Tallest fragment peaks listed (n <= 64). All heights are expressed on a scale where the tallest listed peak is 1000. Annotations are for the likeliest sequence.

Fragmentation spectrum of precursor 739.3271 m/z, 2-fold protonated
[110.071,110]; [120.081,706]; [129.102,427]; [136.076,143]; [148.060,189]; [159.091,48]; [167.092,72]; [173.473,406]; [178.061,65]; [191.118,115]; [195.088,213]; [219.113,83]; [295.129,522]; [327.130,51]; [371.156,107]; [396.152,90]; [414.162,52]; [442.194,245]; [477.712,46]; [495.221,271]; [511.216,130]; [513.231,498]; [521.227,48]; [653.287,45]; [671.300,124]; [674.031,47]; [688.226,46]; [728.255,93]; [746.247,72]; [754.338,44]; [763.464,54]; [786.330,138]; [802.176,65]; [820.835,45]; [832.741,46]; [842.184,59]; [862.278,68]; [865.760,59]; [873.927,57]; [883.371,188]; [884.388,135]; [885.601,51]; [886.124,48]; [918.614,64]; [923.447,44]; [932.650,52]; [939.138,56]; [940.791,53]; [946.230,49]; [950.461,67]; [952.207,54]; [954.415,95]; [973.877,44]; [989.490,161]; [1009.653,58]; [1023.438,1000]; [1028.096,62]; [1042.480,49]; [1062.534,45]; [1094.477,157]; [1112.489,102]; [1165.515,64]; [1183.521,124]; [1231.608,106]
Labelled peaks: Imm-F (120.081), y1 (148.060), int AF-CO (191.118), int AF (219.113), y2 (295.129), b4 (327.130), int PSGE (371.156), b5-H2O (396.152), b5 (414.162), int PSGEA (442.194), b6-H2O (495.221), b6 (513.231), b9 (754.338), b11 (954.415), b12-H2O (1023.438), b13-H2O (1094.477), b13 (1112.489), b14-H2O (1165.515), b14 (1183.521)
Rank 1: DPGGSVPSGEASAAFE (0.98)
Elemental formula: C62H92N16O26 | Monoisotopic mass: 1476.6369 Da | Precursor mass error: +1.9 ppm | Explained intensity: 52% | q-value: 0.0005 | Protein: TNFAIP3-interacting protein 1 (TNIP1, Q15025) | Organism: Homo sapiens | Neutral mass: 1476.640 Da | Order taken from the database: D1-G4, P7-G9, E10-A11, S12-A13

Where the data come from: The sample derives from Homo sapiens. Experimental condition: material: B lymphoblastoid cells (EBV-transformed), HLA-DQ8 immunopurified peptides; extract: anti-HLA-DQ immunoaffinity, acid elution. Protease treatment was omitted before the peptides were measured. The mass spectrometer used for acquisition was Orbitrap Fusion.